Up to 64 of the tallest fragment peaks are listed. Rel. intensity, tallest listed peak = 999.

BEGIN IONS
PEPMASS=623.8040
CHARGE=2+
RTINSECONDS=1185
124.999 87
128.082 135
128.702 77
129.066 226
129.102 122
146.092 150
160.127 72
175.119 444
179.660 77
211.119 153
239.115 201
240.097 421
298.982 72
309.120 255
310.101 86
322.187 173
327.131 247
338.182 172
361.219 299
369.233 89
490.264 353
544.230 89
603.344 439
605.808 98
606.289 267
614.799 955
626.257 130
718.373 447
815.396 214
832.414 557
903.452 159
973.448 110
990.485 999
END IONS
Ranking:
1) QQSANDIESVR - 0.99
Modified residues: none
Molecular formula: C49H83N17O21
Calculated monoisotopic mass: 1245.5949 Da
Error: -1.2 ppm
Bonds covered: 8 of 10
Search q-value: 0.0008
Measured neutral mass: 1245.593 Da
Residues whose order the peaks leave open: S9-V10
Peaks accounted for: 175.119 y1 +R; 361.219 y3 +SV; 490.264 y4 +E; 603.344 y5 +I; 718.373 y6 +D; 832.414 y7 +N; 903.452 y8 +A; 990.485 y9 +S; 815.396 y7-17; 239.115 b2-18; 240.097 b2-17; 327.131 b3-17; 626.257 b6-18; 614.799 p-18^2

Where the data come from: Digest: trypsin. Instrument: Q Exactive HF, HCD.